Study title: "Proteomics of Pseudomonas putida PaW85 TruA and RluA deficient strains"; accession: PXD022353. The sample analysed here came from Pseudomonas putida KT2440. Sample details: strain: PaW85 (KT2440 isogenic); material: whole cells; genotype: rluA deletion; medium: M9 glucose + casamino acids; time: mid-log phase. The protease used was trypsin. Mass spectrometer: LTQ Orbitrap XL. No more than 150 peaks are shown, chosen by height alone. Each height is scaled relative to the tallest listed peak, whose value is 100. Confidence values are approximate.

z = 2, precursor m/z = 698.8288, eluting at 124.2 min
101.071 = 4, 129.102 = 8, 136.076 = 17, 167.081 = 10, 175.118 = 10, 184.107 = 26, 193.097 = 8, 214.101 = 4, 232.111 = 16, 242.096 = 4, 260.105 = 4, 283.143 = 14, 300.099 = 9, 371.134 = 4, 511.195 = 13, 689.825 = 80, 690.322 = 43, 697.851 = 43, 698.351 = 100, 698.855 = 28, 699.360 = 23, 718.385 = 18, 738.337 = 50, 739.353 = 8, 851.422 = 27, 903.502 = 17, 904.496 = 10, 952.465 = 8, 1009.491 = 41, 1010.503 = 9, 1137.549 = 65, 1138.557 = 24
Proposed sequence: QMGAGTLSEEAFR (confidence 99%)
Mods: none
Elemental formula: C58H93N17O21S
Calculated mass: 1395.6453 Da
Error: -1.6 ppm
Intensity explained: 53%
Cleavages seen: 6 of 12
From protein: Aminopyrimidine aminohydrolase (PP_3186, Q88I16)
Species: Pseudomonas putida
Residues whose order the peaks leave open: Q1-M2, G3-A4, S8-F12
Identified fragments: 101.071 (a1), 175.118 (y1), 232.111 (a2), 242.096 (b2-H2O), 260.105 (b2), 300.099 (b3-NH3), 371.134 (b4-NH3), 689.825 (prec-H2O^2), 690.322 (prec-H2O^2 13C), 738.337 (y6), 851.422 (y7), 952.465 (y8), 1009.491 (y9), 1010.503 (y9 13C), 1137.549 (y11), 1138.557 (y11 13C)